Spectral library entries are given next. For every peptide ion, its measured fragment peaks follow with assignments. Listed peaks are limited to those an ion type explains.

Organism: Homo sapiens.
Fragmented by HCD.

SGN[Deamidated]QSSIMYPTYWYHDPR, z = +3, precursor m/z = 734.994
  117.067,1.7 [a2]
  136.077,6.1 [imm(Y)]
  145.062,5.1 [b2]
  157.109,1.6 [y1-H2O]
  158.093,3.0 [y1-NH3]
  173.130,3.0 [internal SI-CO]
  175.120,19.8 [y1]
  201.125,2.7 [internal SI]
  244.094,5.4 [internal N[Deamidated]Q]
  253.095,3.8 [internal HD]
  254.163,5.5 [y2-H2O]
  255.146,4.6 [y2-NH3]
  260.089,9.8 [b3]
  270.146,4.9 [internal SSI-H2O]
  272.173,100.0 [y2]
  288.157,2.2 [internal SSI]
  344.163,2.9 [y5++]
  350.151,1.7 [internal YW]
  362.173,2.0 [internal YPT]
  371.121,1.8 [b4-NH3]
  388.148,2.2 [b4]
  416.159,3.2 [internal YHD]
  457.169,1.5 [b5-H2O]
  475.180,1.4 [b5]
  548.253,2.0 [internal PTYW]
  602.239,3.4 [internal WYHD]
  657.290,1.4 [b7-H2O]
  687.324,3.0 [y5]
  711.318,2.0 [internal PTYWY]
  873.406,3.4 [y6]
  1036.469,1.7 [y7]
  1234.572,6.0 [y9]
Posterior probability: 95%